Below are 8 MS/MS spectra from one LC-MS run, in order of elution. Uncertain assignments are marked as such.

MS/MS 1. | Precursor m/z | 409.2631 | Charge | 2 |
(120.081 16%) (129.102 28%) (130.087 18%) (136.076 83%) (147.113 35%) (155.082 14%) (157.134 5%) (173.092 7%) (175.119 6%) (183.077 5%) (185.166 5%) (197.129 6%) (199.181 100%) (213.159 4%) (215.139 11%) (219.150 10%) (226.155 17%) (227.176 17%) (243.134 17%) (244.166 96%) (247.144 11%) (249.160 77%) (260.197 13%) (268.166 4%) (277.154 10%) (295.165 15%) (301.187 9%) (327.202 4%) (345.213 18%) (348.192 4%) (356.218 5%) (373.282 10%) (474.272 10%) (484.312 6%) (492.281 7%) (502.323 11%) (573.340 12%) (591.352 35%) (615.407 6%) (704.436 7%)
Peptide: LIVFTPK
Confidence: confident
Intensity explained: 59% | Bonds covered: 6 of 6 | Measured neutral mass: 816.512 Da
Fragment matches:
120.081	imm F
129.102	y1-18
130.087	y1-17
147.113	y1
185.166	int. IV-28
199.181	a2
213.159	int. IV
219.150	int. VF-28
226.155	y2-18
227.176	b2
244.166	y2
247.144	int. VF
327.202	y3-18
345.213	y3
348.192	int. VFT
474.272	y4-18
492.281	y4
573.340	y5-18
591.352	y5
704.436	y6

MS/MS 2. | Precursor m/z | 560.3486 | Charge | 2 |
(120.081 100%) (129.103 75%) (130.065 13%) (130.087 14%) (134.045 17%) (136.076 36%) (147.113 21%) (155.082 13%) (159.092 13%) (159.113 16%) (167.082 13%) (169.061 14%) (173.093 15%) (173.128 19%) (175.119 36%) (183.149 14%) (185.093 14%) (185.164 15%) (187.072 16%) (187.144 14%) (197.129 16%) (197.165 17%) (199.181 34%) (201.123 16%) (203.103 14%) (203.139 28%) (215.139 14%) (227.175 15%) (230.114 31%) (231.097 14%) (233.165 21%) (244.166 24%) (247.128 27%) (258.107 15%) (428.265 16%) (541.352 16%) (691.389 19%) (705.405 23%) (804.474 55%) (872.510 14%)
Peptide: LIHNLNVILA
Confidence: leaning
Measured neutral mass: 1118.683 Da
Fragment matches:
199.181	a2
203.139	y2
227.175	b2
705.405	b6
804.474	b7

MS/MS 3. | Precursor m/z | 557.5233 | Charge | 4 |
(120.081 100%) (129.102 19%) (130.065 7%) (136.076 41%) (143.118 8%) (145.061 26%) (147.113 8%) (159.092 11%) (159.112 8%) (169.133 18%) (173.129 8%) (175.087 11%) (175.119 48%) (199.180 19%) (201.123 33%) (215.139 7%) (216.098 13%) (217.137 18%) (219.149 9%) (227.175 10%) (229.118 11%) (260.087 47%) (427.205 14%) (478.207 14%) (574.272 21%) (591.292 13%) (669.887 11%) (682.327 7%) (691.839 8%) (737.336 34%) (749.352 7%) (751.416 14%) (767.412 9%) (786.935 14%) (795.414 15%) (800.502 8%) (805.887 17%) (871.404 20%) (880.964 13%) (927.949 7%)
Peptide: SGDLLMIDRENFVYFHDR
Confidence: confident
Intensity explained: 64% | Bonds covered: 11 of 17 | Measured neutral mass: 2226.064 Da
Fragment matches:
120.081	imm F
136.076	imm Y
145.061	b2
175.119	y1
199.180	int. LL-28
201.123	int. DL-28
227.175	int. LL
229.118	int. DL
260.087	b3
427.205	y3
574.272	y4
691.839	y10(2+)
737.336	y5
749.352	y11(2+)
805.887	y12(2+)
871.404	y13(2+)
927.949	y14(2+)

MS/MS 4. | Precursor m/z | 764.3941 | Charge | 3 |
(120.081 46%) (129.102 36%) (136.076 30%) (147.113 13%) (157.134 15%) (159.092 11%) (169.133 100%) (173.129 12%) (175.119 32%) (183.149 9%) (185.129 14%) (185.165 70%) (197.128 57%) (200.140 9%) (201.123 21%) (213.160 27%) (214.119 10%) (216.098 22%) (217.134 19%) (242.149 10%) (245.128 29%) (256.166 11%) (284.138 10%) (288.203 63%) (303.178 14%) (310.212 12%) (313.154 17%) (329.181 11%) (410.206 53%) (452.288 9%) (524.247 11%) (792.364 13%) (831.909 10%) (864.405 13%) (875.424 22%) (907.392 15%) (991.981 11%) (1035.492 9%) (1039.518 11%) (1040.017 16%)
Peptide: LVTNLSGQLSELKDQMTEQR at M+1
Confidence: fairly confident
Lower-ranked matches: LVTN[+0.9840]LSGQLSELKDQMTEQR (doubtful)
Intensity explained: 27% | Bonds covered: 8 of 19 | Measured neutral mass: 2290.160 Da (M+1 peak)
Fragment matches (top candidate):
175.119	y1
185.165	a2
213.160	b2
303.178	y2
329.181	int. TNL
792.364	y6
831.909	y14(2+)
875.424	y15(2+)
907.392	y7
1035.492	y8
1039.518	y18(2+)
1040.017	y18(2+)+i

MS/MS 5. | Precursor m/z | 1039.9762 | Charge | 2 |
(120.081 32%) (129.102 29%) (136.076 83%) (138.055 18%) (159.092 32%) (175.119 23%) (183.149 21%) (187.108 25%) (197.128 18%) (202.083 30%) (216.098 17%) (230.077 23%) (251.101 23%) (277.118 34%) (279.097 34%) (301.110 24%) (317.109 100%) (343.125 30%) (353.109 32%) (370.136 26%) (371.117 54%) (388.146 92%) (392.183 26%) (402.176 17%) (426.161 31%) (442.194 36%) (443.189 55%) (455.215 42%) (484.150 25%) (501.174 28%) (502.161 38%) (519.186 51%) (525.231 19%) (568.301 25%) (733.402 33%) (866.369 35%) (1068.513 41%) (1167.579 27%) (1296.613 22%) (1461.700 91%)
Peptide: SNDAMVPISGIQHGYDVEF
Confidence: fairly confident
Intensity explained: 55% | Bonds covered: 6 of 18 | Measured neutral mass: 2077.938 Da
Fragment matches:
120.081	imm F
136.076	imm Y
197.128	int. VP
202.083	b2
230.077	int. ND
251.101	int. YD-28
277.118	y2-18
279.097	int. YD
317.109	b3
370.136	b4-18
371.117	b4-17
388.146	b4
501.174	b5-18
502.161	b5-17
519.186	b5
866.369	y7
1461.700	y13

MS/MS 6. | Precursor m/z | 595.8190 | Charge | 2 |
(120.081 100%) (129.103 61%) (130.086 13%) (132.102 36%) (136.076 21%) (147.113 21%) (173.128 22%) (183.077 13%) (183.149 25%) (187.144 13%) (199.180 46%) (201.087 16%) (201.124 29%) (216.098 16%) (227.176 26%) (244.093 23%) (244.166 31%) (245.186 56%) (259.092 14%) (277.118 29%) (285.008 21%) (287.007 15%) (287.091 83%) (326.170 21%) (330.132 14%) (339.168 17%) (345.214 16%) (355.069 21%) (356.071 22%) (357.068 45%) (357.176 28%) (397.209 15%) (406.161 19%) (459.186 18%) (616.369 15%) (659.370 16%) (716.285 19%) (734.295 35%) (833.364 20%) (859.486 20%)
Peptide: EAFEEAGVLLL
Confidence: confident
Intensity explained: 37% | Bonds covered: 5 of 10 | Measured neutral mass: 1189.623 Da
Fragment matches:
120.081	imm F
132.102	y1
183.077	b2-18
201.087	b2
227.176	y2-18
245.186	y2
330.132	int. EEA
357.176	int. EAGV
406.161	int. FEE
459.186	b4-18
716.285	b7-18
734.295	b7
833.364	b8

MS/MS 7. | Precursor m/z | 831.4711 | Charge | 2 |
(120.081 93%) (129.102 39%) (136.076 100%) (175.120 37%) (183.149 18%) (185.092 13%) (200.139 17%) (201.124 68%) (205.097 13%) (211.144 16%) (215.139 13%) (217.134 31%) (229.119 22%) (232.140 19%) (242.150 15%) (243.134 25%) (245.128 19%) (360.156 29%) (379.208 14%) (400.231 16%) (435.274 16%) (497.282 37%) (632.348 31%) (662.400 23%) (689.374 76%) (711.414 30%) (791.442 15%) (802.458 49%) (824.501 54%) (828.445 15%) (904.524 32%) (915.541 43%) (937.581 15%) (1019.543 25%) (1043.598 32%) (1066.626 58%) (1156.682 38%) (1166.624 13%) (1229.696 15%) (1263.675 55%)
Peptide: TTFGVLQLLGGPVFGR
Confidence: confident
Intensity explained: 34% | Bonds covered: 9 of 15 | Measured neutral mass: 1660.928 Da
Fragment matches:
120.081	imm F
175.120	y1
185.092	b2-18
232.140	y2
379.208	y3
632.348	y6
689.374	y7
802.458	y8
915.541	y9
1043.598	y10
1156.682	y11

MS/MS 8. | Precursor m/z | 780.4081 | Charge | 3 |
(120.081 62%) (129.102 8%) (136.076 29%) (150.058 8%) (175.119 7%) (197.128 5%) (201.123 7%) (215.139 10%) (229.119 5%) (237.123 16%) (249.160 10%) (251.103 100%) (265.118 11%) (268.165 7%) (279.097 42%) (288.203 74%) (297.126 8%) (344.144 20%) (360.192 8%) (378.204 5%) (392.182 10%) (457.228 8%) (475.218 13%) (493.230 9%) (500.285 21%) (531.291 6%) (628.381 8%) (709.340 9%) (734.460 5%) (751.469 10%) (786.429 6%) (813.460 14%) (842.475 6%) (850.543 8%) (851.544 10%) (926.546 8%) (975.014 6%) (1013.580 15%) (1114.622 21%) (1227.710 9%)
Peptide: DYITYIDDLLTSINAKPDLR
Confidence: confident
Intensity explained: 75% | Bonds covered: 13 of 19 | Measured neutral mass: 2338.202 Da
Fragment matches:
136.076	imm Y
175.119	y1
197.128	int. IT-18
201.123	int. SI
215.139	int. IT
229.119	int. ID
237.123	int. TY-28
251.103	a2
265.118	int. TY
279.097	b2
288.203	y2
344.144	int. IDD
360.192	int. YIT-18
378.204	int. YIT
392.182	b3
457.228	int. IDDL
475.218	b4-18
493.230	b4
500.285	y4
628.381	y5
813.460	y7
842.475	y15(2+)
926.546	y8
1013.580	y9
1114.622	y10
1227.710	y11

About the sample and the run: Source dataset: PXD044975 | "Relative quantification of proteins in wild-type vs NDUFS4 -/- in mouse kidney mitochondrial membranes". Sample from Mus musculus. The study examines how loss of complex I subunit NDUFS4, in a mouse model of Leigh syndrome, affects complex I structure, assembly and function. This dataset gives label-free relative quantification of proteins in kidney mitochondrial membranes from wild-type and ndufs4 knockout littermates, with repeated injections of one sample per genotype. Kidney mitochondrial membranes (20 µg) digested with trypsin in 0.5% deoxycholate for 48 h; deoxycholate removed by ethyl acetate extraction; nano C18 reverse-phase LC, 84 min gradient; Q Exactive Plus, HCD top-10 DDA, label-free. Sample conditions: material: kidney mitochondrial membranes; genotype: wild type; health: healthy; time: age 4-5 weeks. The peptides result from digestion with trypsin. Method used for fragmentation: HCD.